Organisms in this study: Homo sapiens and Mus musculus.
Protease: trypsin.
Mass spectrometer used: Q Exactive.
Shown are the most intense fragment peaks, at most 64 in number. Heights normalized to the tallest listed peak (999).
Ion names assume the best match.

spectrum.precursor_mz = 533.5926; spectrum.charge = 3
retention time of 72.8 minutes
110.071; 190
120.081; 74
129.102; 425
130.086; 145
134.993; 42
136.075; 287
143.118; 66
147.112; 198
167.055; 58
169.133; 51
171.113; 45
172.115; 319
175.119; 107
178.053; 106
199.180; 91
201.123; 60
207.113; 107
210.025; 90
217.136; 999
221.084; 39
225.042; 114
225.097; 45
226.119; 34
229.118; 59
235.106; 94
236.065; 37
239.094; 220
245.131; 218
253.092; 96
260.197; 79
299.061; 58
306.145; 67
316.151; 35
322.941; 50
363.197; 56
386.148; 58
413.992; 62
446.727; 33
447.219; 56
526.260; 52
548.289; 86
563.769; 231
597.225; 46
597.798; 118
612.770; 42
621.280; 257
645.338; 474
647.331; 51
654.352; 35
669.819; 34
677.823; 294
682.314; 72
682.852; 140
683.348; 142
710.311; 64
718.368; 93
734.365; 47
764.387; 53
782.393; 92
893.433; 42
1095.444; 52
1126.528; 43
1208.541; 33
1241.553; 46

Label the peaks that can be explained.
- 217.136: a2
- 645.338: y5
- 129.102: y1-H2O
- 677.823: y11++
- 621.280: y10++
- 563.769: y9++
- 245.131: b2
- 147.112: y1
- 110.071: immonium H
- 130.086: y1-NH3
- 782.393: y6
- 548.289: y4
- 260.197: y2
- 201.123: internal LD-CO
- 229.118: internal LD
- 386.148: internal PC[Carbamidomethyl]Q
- 447.219: y7-NH3++
- 734.365: y12++
- 1241.553: y10
- 1126.528: y9
- 612.770: y10-NH3++
- 893.433: y7-NH3
- 316.151: internal LDS

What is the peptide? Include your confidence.
MLLDSEQHPC[Carbamidomethyl]QLK
Assignment confidence: very strong, 99%

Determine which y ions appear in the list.
y1, y2, y4, y5, y6, y9, y10, y11 and y12.

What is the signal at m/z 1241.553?
At m/z 1241.553 the ion is y10, which denotes the last 10 residues (DSEQHPCQLK), charge 1+.